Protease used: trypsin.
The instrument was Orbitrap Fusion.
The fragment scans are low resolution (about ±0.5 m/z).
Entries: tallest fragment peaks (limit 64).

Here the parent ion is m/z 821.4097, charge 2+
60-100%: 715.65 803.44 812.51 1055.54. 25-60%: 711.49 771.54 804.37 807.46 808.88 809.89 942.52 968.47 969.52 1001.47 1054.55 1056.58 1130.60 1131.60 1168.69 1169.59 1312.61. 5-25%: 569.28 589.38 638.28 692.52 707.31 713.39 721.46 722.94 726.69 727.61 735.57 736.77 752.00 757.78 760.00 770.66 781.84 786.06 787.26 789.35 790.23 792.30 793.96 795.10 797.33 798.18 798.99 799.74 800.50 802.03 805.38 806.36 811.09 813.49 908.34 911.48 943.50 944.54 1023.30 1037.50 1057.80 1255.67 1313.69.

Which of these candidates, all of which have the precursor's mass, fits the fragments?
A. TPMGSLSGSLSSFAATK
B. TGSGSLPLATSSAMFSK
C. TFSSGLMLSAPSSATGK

Answer: A, TPMGSLSGSLSSFAATK.

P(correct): 99%
What each peak is: 569.28 b6-H2O, 711.49 y7, 713.39 b8-H2O or y15-H2O++, 807.46 y8-NH3, 812.51 precursor-H2O++, 911.48 y9, 968.47 y10, 969.52 y10 isotope, 1055.54 y11, 1056.58 y11 isotope, 1168.69 y12, 1169.59 y12 isotope, 1255.67 y13, 1312.61 y14, 1313.69 y14 isotope